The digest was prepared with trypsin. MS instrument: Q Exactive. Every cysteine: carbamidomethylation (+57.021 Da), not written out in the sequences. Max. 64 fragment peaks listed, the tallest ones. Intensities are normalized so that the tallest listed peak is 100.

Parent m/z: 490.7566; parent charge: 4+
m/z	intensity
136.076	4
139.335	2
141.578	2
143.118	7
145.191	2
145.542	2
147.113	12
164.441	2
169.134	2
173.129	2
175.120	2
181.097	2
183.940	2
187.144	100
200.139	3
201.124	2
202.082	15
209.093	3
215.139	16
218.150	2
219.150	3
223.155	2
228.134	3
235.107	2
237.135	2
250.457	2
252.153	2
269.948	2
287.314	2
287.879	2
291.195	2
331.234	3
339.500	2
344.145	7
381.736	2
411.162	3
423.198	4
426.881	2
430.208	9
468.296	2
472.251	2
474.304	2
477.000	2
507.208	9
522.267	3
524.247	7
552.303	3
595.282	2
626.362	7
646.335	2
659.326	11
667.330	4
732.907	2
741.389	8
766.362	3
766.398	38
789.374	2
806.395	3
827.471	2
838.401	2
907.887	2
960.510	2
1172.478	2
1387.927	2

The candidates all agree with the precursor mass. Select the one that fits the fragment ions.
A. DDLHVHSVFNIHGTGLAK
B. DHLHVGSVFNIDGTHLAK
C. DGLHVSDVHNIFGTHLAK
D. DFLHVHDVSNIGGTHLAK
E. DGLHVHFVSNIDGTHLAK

Result: E, DGLHVHFVSNIDGTHLAK. Matches among the b and y ions: 4 for A, 7 for B, 7 for C, 5 for D and 10 for E.

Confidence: secure, 99%
Identified fragments: {"147.113": "y1+", "218.150": "y2+", "331.234": "y3+", "468.296": "y4+", "626.362": "y6+", "741.389": "y7+", "423.198": "b4+", "522.267": "b5+", "659.326": "b6+", "806.395": "b7+", "200.139": "y2-H2O+", "201.124": "y2-NH3+"}